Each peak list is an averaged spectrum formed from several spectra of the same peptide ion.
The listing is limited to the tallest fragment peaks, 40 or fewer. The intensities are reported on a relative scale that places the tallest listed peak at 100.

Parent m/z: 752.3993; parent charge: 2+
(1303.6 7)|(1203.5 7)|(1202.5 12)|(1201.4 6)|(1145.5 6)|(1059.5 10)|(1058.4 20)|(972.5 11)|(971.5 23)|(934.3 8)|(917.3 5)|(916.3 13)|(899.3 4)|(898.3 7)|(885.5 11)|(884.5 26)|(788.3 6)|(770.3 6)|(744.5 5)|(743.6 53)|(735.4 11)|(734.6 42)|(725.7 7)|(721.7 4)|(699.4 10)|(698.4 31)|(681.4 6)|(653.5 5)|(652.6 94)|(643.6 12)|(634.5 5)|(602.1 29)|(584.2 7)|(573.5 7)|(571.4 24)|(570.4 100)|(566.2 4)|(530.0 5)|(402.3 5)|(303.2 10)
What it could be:
1. SLTGSSSWQPAVKR (99%)
Formula: C65H106N20O21
Theoretical neutral mass: 1502.7841 Da
Peak assignments:
(1303.6 7) [y12]|(1203.5 7) [y11 13C]|(1202.5 12) [y11]|(1201.4 6) [b12]|(1145.5 6) [y10]|(1059.5 10) [y9 13C]|(1058.4 20) [y9]|(972.5 11) [y8 13C]|(971.5 23) [y8]|(934.3 8) [b9]|(917.3 5) [none]|(916.3 13) [b9-H2O]|(899.3 4) [none]|(898.3 7) [none]|(885.5 11) [y7 13C]|(884.5 26) [y7]|(788.3 6) [b8-H2O]|(770.3 6) [none]|(744.5 5) [none]|(743.6 53) [p-H2O²⁺]|(735.4 11) [none]|(734.6 42) [none]|(725.7 7) [none]|(721.7 4) [none]|(699.4 10) [y6 13C]|(698.4 31) [y6]|(681.4 6) [y6-NH3]|(653.5 5) [none]|(652.6 94) [y12²⁺]|(643.6 12) [none]|(634.5 5) [none]|(602.1 29) [y11²⁺ or b7-H2O]|(584.2 7) [none]|(573.5 7) [y10²⁺]|(571.4 24) [y5 13C]|(570.4 100) [y5]|(566.2 4) [none]|(530.0 5) [y9²⁺]|(402.3 5) [y3]|(303.2 10) [y2]

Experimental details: The sample originates from Gallus gallus. The experiment used CID for fragmentation. Fragment tolerance: 0.5 m/z.